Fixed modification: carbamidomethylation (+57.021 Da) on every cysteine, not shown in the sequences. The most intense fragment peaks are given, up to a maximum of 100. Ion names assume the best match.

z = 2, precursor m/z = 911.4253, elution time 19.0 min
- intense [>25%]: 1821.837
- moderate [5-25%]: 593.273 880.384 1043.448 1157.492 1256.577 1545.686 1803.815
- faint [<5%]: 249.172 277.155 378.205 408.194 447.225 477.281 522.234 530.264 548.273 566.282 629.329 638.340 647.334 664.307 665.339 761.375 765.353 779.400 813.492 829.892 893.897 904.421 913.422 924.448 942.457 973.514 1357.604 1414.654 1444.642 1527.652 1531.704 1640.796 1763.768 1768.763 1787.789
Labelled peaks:
mz,ion
408.194,y_3
522.234,y_4
593.273,y_5
664.307,y_6
765.353,y_7
880.384,y_8
1043.448,y_9
1157.492,y_10
1357.604,y_12
1444.642,y_13
1545.686,y_14
829.892,y_15^2
277.155,b_2
378.205,b_3
566.282,b_5
779.400,b_7
942.457,b_8
1414.654,b_13
447.225,b_4-H2O
548.273,b_5-H2O
647.334,b_6-H2O
761.375,b_7-H2O
924.448,b_8-H2O
1821.837,prec
Candidate sequences:
1) YLTSTVNYDTAANTCK [99%]
Mods: only the fixed ones
Chemical formula: C77H120N20O29S
Theoretical neutral mass: 1820.8251 Da
Intensity explained: 79%
Bond coverage: 13 of 15
Precursor neutral mass: 1820.836 Da
Residues the ladder does not order: T14-K16

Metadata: The sample is from Phytophthora nicotianae. Conditions of this sample: material: zoospore cell body membrane fraction; time: zoospore stage; medium: V8 liquid medium, then 2% water agar for 7 days, zoospores released in water; extract: membrane-enriched (Mem-PER), SDS-PAGE gel band in-gel tryptic digest. Protease used: trypsin. Tandem mass spectra were obtained on timsTOF Pro.